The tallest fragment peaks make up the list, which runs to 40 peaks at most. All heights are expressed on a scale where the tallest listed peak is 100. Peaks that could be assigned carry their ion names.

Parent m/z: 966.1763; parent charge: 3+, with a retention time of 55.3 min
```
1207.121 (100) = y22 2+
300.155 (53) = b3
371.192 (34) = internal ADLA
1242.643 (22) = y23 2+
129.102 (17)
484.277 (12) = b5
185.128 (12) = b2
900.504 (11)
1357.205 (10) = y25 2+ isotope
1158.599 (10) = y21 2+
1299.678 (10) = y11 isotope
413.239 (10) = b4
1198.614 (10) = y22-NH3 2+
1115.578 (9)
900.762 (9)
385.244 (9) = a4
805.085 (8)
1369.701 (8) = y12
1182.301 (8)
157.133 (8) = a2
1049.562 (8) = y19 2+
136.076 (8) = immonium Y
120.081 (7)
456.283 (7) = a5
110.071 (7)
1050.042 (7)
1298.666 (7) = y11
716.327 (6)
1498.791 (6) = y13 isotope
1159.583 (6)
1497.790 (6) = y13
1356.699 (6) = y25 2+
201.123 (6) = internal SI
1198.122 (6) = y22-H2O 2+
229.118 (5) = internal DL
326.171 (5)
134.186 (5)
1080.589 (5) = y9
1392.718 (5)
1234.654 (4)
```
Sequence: IADLAPSMTALDSIKASMLGMYEKLAR
Certainty: 90%
Mods: none | Elemental formula: C126H214N32O39S3 | Precursor error: +5.6 ppm | Matched intensity: 77% | Protein match: Uncharacterized protein (Amuc_0513, B2UNY1) | Location: 401-427 | Measured neutral mass: 2895.507 Da | Order not shown by the fragments: I1-A2, S7-M8, T9-I14, S17-M18, L19-R27

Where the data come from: Organism(s): Akkermansia muciniphila ATCC BAA-835. Recorded for this sample: strain: MucT (ATCC BAA-835); material: cells; medium: basal medium; treatment: vehicle control; time: 12 h. Digested with trypsin. Acquired on Orbitrap Exploris 480 with HCD.